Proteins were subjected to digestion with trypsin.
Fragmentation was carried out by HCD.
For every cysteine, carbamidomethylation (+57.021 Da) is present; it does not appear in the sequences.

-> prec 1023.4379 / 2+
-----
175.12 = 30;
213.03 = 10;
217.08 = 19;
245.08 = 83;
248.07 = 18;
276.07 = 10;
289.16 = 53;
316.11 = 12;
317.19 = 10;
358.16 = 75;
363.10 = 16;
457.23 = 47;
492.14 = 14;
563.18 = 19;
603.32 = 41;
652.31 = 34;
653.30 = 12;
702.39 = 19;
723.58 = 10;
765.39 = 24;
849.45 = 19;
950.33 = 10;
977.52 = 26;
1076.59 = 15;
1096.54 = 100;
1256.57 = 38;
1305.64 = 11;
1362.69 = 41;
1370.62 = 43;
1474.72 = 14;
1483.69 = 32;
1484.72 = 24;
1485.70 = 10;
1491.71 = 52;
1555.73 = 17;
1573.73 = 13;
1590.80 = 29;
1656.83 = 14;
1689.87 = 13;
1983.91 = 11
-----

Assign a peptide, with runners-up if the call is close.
{"SCDEALNCPSFITFDNR": "firm"}

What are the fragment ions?
175.12: y1
248.07: b2
289.16: y2
316.11: int(DEA)
363.10: b3
492.14: b4
563.18: b5
652.31: y5
765.39: y6
950.33: b8
1096.54: y9
1256.57: y10
1370.62: y11
1483.69: y12
Likely also present: DEIVVEGNDVQFVSQAAAR [z=2] - b2 245.08, y3 317.19, b3 358.16, b4 457.23, y6 603.32, y7 702.39, y8 849.45, y9 977.52, y14 1491.71